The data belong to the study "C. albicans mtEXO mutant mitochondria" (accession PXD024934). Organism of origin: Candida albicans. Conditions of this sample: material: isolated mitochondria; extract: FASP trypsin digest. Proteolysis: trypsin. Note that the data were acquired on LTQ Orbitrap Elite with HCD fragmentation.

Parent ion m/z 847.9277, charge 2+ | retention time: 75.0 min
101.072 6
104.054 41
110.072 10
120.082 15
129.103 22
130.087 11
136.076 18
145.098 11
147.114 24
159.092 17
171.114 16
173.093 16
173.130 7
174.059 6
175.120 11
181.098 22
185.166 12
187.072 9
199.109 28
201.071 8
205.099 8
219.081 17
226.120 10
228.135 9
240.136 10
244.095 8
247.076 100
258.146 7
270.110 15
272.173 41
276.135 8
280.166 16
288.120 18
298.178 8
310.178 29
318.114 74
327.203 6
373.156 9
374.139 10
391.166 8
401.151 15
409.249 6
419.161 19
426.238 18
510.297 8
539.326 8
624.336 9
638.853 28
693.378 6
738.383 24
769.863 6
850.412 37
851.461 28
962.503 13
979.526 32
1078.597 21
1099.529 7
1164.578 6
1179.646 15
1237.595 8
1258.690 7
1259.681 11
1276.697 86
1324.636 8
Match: MDATPTVQLNNTVYK
Match confidence: 99%
Precursor error: +3.7 ppm
Cleavages seen: 13 of 14
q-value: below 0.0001
Protein: Carnitine O-acetyltransferase, mitochondrial (CAT2, Q5AMQ5)
Measured neutral mass: 1693.841 Da
Annotation: b2 (247.08); y11 (1276.70); b3 (318.11); imm. M (104.05); y8 (979.53); y2 (310.18); y11++ (638.85); int(TP) (199.11); y7 (851.46); y1 (147.11); y6 (738.38); int(TP-H2O) (181.10); y1-H2O (129.10); y9 (1078.60); b4 (419.16); imm. Y (136.08); y7++ (426.24); int(DAT) (288.12); a2 (219.08); int(TP-CO) (171.11); int(PTV-H2O) (280.17); int(AT) (173.09); b4-H2O (401.15); y10 (1179.65); int(DAT-H2O) (270.11); y8-NH3 (962.50); int(AT-CO) (145.10); y1-NH3 (130.09); y11-NH3 (1259.68); int(DA) (187.07); int(VQ) (228.14); y5 (624.34); a4 (391.17); int(PTVQL) (539.33); y4 (510.30); int(PTV) (298.18); y11-H2O (1258.69); y3 (409.25); imm. Q (101.07)